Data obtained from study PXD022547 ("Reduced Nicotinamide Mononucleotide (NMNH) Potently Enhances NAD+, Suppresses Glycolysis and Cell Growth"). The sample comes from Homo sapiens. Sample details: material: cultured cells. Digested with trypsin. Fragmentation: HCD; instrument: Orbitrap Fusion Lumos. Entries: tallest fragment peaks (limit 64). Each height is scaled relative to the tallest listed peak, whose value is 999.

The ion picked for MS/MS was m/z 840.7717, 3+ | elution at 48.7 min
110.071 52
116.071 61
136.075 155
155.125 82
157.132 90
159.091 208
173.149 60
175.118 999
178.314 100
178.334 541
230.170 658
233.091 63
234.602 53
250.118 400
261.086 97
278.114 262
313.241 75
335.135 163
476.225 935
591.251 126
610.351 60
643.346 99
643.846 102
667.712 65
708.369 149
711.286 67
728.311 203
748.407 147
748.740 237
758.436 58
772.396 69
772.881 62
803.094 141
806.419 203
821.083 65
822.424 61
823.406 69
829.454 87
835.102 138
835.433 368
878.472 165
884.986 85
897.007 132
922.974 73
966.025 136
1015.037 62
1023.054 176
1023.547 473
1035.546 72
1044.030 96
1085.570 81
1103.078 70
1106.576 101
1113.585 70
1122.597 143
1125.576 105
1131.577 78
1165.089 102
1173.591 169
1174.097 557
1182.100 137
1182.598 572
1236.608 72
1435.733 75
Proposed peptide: NYGWK[+229.1629]VEETVK[+229.1629]HDWDR
Posterior probability: 0.99
Mods: a TMT 6/10/11-plex tag on K5 and a TMT 6/10/11-plex tag on K11
Molecular formula: C109[13C]8H172N28[15N]2O32
Monoisotopic mass: 2519.2963 Da
Mass error: -1.2 ppm
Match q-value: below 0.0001
Order not shown by the fragments: N1-Y2, W4-K5, T9-V10, W14-D15
Peak labels:
H immonium	110.071
Y immonium	136.075
W immonium	159.091
y1	175.118
whole tag	230.170
a2	250.118
b2-NH3	261.086
b2	278.114
b3	335.135
y3	476.225
y4	591.251
K[+229.1629]HD internal	610.351
y8^2+	643.346
y8^2+ isotope	643.846
y5-NH3	711.286
y5	728.311
y14^3+	748.407
y14^3+ isotope	748.740
y10^2+	772.396
precursor-NH3^3+	835.102
precursor-NH3^3+ isotope	835.433
b5	878.472
b11^2+	897.007
b13^2+	1023.054
y6	1085.570
b7	1106.576
y14-NH3^2+	1113.585
b15-NH3^2+	1165.089
b15^2+	1173.591
b10	1435.733